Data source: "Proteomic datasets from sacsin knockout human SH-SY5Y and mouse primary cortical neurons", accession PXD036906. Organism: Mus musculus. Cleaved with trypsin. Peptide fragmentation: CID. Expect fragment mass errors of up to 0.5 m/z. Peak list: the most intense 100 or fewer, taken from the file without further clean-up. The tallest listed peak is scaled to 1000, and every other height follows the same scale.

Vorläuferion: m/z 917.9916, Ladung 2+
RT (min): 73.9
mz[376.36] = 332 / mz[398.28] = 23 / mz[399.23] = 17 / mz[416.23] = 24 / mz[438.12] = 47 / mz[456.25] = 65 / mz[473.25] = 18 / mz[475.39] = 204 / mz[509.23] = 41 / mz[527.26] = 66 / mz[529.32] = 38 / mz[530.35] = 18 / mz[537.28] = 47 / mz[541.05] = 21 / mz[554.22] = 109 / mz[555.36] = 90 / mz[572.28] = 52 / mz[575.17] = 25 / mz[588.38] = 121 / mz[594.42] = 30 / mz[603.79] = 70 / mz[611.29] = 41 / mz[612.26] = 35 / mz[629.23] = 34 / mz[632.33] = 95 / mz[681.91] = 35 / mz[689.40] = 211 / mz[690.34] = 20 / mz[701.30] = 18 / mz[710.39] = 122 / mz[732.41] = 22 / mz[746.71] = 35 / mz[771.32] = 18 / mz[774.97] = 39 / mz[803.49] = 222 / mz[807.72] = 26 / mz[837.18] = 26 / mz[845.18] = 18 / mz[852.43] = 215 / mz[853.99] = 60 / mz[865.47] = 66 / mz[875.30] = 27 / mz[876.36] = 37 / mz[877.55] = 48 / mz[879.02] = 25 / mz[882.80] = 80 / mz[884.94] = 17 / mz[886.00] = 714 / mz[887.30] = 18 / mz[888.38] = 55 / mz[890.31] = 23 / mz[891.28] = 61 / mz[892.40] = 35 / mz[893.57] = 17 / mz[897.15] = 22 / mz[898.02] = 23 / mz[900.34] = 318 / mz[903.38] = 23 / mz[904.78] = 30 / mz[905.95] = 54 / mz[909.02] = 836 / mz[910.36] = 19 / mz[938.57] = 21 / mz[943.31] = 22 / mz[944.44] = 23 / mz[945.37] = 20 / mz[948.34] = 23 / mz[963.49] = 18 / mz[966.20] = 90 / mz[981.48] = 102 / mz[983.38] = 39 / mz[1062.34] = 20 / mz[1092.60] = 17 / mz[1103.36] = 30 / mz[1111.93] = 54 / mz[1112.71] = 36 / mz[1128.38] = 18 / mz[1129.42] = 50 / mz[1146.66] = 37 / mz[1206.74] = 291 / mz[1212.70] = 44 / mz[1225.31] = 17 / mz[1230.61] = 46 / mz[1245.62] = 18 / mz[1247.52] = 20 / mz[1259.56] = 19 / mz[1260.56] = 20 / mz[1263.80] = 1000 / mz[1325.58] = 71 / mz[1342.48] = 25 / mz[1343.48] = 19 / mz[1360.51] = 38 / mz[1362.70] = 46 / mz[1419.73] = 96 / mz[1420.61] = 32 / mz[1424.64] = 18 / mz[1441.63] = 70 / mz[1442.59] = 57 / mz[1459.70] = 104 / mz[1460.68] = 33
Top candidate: QTGEGVGPQEYTLVK(tmt)
Assignment confidence: firm
Modified residues: a TMT 6/10/11-plex tag on K15; Theoretical neutral mass: 1833.9675 Da; Precursor error: +0.6 ppm; Taxon: Mus musculus; Neutral mass: 1833.969 Da; Residues the ladder does not order: Q1-T2, G3-E4, P8-Q9
Assigned peaks: 1263.80 y9+, 909.02 precursor-H2O++, 376.36 y1+, 1206.74 y8+, 803.49 y13++, 852.43 y5+, 689.40 y4+, 475.39 y2+, 710.39 y11++, 588.38 y3+, 554.22 b6-H2O+, 1459.70 b14+, 981.48 y6+, 1419.73 y11+, 632.33 y9++, 966.20 b10-NH3+, 1441.63 b14-H2O+, 456.25 b5-NH3+, 572.28 b6+, 1129.42 b11-NH3+, 1362.70 y10+, 1230.61 b12-NH3+, 611.29 b7-H2O+, 983.38 b10+, 1360.51 b13+, 1146.66 b11+, 629.23 b7+, 1460.68 b14+ iso1, 1420.61 y11+ iso1, 416.23 b4+, 398.28 b4-H2O+, 690.34 y4+ iso1, 1247.52 b12+